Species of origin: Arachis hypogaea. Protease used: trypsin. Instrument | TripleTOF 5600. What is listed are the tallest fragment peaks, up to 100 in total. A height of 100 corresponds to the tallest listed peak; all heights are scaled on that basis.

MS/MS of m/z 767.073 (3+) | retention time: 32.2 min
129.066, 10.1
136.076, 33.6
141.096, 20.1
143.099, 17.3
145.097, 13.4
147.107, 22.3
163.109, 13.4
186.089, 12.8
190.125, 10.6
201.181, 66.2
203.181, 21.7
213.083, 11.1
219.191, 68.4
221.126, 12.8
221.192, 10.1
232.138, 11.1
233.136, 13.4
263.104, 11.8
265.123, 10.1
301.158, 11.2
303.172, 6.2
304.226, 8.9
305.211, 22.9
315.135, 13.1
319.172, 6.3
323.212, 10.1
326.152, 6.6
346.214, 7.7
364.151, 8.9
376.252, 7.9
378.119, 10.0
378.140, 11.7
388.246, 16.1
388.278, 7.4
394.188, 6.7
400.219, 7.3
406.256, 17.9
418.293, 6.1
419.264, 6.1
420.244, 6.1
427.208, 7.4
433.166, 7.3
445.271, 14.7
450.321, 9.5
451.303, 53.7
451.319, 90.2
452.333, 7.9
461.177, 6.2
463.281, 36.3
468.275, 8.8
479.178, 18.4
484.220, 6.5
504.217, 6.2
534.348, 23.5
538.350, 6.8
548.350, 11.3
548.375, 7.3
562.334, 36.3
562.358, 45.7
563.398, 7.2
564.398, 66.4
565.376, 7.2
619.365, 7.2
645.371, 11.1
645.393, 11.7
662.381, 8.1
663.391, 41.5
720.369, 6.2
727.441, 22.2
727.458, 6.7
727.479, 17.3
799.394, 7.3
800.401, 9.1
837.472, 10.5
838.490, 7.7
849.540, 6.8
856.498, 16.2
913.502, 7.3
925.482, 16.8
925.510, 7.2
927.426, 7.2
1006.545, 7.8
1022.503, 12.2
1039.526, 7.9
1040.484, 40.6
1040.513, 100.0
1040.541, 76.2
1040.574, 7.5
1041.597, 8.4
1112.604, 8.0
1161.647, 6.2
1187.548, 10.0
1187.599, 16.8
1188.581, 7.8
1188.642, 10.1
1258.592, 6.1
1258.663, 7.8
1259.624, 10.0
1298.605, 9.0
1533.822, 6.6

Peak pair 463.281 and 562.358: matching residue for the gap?
The observed gap, 99.077, agrees with the residue mass of valine (V), 99.068.

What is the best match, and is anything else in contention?
- (itraq8)-TGVTFDDFAGQEYIK(itraq8) | secure

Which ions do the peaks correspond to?
b7+ (1040.513) | y1+ (451.319) | y2+ (564.398) | b3+ (562.358) | b4+ (663.391) | b2+ (463.281) | Imm-Y (136.076) | a3+ (534.348) | cleaved tag (305.211) | b1+ (406.256) | b8+ (1187.599) | b6+ (925.482) | y4+ (856.498) | b2-H2O+ (445.271) | b7-H2O+ (1022.503) | b4-H2O+ (645.393) | y6+ (1041.597) | y7+ (1112.604) | y4-H2O+ (838.490) | y3+ (727.458) | b9+ (1258.592) | y4-NH3++ (420.244)